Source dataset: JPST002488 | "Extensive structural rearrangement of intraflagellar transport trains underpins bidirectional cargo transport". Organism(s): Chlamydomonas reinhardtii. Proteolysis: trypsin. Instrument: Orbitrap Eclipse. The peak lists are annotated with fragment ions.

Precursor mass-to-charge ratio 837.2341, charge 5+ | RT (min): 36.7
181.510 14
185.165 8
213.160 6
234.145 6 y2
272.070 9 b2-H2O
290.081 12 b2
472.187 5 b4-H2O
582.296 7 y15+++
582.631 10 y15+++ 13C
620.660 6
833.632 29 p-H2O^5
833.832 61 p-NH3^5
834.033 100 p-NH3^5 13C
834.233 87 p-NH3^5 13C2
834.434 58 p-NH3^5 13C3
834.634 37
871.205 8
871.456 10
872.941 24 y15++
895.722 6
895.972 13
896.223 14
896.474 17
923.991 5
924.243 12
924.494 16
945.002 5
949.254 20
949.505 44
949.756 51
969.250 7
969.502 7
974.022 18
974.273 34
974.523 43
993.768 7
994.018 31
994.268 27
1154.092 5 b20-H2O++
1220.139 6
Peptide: EC[Carbamidomethyl]VTLVRPVSDEEALRNLDKLPEEELRPEFVEGVSK
How sure: 60%
Other possibilities: other - 40%
Neutral mass: 4181.134 Da